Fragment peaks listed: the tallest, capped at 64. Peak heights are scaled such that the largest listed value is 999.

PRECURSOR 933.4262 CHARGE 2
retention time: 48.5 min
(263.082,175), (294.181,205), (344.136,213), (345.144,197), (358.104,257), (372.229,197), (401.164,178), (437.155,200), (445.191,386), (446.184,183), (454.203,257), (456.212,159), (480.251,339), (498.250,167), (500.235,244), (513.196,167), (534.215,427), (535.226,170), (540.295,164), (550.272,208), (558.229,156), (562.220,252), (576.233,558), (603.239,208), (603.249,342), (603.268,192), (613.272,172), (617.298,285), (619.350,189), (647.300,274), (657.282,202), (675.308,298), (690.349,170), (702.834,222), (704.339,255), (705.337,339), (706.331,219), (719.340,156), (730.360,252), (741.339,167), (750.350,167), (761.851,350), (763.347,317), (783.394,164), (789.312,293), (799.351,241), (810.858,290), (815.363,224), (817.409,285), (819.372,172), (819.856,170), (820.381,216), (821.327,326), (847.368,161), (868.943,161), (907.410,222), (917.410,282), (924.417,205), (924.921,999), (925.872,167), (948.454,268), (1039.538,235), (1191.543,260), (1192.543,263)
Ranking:
#1 IDDTMVNEMLSHDAFK - high
Mods: none; Calculated monoisotopic mass: 1864.8335 Da; Error: +2.3 ppm; Matched intensity: 36%; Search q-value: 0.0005; Source protein: SusD/RagB family nutrient-binding outer membrane lipoprotein (E1J06_18920, A0A4R4HEP0); Residues: 484-499; Measured neutral mass: 1864.838 Da; Stretches of unproven order: I1-D2, N7-E8, D13-A14, F15-K16
What each peak is: 294.181 is y(2), 445.191 is b(4), 480.251 is y(4), 558.229 is b(5)-18, 576.233 is b(5), 617.298 is y(5), 657.282 is b(6)-18, 675.308 is b(6), 704.339 is y(6), 761.851 is y(13)^2, 810.858 is y(14)-17^2, 817.409 is y(7), 819.372 is y(14)^2, 924.417 is prec-18^2, 924.921 is prec-17^2, 948.454 is y(8), 1191.543 is y(10), 1192.543 is y(10) 13C

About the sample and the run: Derived from Phocaeicola dorei CL02T00C15. Sample details: strain: CL02T00C15; medium: SAB+ broth. The protease used was trypsin. Instrument = timsTOF Pro.